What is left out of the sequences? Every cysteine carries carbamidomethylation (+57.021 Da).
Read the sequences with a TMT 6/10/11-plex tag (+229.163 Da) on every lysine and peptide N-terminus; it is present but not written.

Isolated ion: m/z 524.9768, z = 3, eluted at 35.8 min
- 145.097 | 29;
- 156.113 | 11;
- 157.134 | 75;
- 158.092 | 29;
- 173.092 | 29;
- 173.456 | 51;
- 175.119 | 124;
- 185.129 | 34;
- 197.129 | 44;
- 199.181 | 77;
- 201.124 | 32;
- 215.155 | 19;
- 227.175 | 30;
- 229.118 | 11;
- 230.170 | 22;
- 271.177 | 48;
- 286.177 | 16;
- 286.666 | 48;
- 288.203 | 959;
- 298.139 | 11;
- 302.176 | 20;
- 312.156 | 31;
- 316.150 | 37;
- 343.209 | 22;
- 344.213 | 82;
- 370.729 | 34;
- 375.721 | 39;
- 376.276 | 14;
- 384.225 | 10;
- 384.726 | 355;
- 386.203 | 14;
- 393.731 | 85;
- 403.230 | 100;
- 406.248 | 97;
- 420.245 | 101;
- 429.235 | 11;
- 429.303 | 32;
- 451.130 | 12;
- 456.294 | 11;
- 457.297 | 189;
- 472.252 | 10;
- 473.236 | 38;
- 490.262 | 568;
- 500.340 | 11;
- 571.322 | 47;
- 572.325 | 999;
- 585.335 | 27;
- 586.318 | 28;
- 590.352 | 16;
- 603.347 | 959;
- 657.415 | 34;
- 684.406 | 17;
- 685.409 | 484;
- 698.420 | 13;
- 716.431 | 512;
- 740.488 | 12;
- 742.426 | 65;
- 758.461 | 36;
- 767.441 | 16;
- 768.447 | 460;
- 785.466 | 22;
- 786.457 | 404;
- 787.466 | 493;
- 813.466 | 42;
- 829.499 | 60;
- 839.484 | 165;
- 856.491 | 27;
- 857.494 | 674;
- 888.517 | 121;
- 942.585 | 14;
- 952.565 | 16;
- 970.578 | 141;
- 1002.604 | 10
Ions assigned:
y(1) +R	175.119
y(2) +L	288.203
y(3) +D	403.230
y(4) +S	490.262
y(5) +I	603.347
y(5)++	302.176
y(6) +I	716.431
y(7) +A	787.466
y(8) +T	888.517
b(1) +N	344.213
b(2) +I	457.297
b(3) +D	572.325
b(4) +L	685.409
b(5) +T	786.457
b(6) +A	857.494
b(7) +I	970.578
y(1)-NH3	158.092
y(2)-NH3	271.177
y(3)-NH3	386.203
y(4)-H2O	472.252
y(4)-NH3	473.236
y(5)-H2O	585.335
y(5)-NH3	586.318
y(6)-H2O	698.420
b(5)-H2O	768.447
b(6)-H2O	839.484
b(7)-H2O	952.565
a(2)	429.303
a(4)	657.415
a(5)	758.461
a(6)	829.499
a(7)	942.585
int. TA-CO	145.097
int. AI-CO	157.134
int. TA	173.092
int. AI	185.129
int. II-CO	199.181
int. IS	201.124
int. II	227.175
int. ID	229.118
int. LTA	286.177
int. ISD-H2O	298.139
int. ISD	316.150
int. IISD	429.235
tag ion	230.170
Proposed peptides:
1) NIDLTAIISDLR [99%]
Precursor mass error: +0.0 ppm | Explained intensity: 87% | Bonds covered: 11 of 11 | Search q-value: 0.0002 | Protein: Outer dense fiber protein 2 (ODF2, Q5BJF6) | Protein positions: 624-635 | Taxon: Homo sapiens | Precursor neutral mass: 1571.909 Da | Stretches of unproven order: none

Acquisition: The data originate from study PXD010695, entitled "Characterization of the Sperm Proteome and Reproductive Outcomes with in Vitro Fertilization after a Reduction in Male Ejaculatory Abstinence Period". The material is from Homo sapiens. Sample conditions: material: sperm from semen; clinical group: normal. Protease used: trypsin. MS instrument: Orbitrap Fusion | fragmentation: HCD.